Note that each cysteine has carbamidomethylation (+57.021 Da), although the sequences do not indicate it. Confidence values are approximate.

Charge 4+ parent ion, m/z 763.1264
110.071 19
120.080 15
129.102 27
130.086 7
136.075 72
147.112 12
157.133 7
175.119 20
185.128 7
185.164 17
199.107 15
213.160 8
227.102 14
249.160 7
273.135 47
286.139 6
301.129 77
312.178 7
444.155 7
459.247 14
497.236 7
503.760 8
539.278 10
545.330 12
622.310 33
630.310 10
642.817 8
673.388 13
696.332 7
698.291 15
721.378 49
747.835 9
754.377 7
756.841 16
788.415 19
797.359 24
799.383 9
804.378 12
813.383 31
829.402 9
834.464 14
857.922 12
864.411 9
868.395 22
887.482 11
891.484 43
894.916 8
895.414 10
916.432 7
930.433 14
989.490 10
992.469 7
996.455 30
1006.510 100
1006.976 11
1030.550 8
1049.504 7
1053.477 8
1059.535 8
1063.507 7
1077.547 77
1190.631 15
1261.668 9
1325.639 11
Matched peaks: y1 175.119, y2 312.178, y3 459.247, y4 622.310, y5 721.378, y6 834.464, y7 891.484, y8 1006.510, y8(2+) 503.760, y9 1077.547, y9(2+) 539.278, y10 1190.631, y11 1261.668, b2 301.129, b6 698.291, b7 797.359, b8 868.395, b9 996.455, b10 1053.477, b14(2+) 756.841, b15(2+) 813.383, b16(2+) 894.916, b17(2+) 930.433, y8-NH3 989.490, b14-H2O(2+) 747.835, b15-H2O(2+) 804.378, a2 273.135, AL-CO internal 157.133, AL internal 185.128, IV-CO internal 185.164, IV internal 213.160, N[+0.9840]GI internal 286.139, PGENV internal 497.236, imm. H 110.071, imm. F 120.080, imm. Y 136.075, b16(2+)+i 895.414
Leading candidate: HYPGENVAQGKDDTLYALAN[+0.9840]GIVYFHR
Assignment confidence: 99%
Close rivals: n/a
PTMs: deamidation on N20 | Chemical formula: C138H201N37O42 | Share of listed intensity explained: 76% | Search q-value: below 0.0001 | Source protein: Large ribosomal subunit protein bL27 (rpmA, A0A0H5B463) | Position in protein: 45-71

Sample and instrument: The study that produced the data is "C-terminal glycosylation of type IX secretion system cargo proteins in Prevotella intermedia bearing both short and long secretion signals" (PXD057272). Organism: Prevotella intermedia ATCC 25611 = DSM 20706. Conditions of this sample: strain: ATCC 25611; medium: brain-heart infusion and tryptic soy broth with hemin, vitamin K and cysteine; time: 24 h growth. Digestion was done with trypsin. What were the spectra measured on? Orbitrap Fusion Lumos.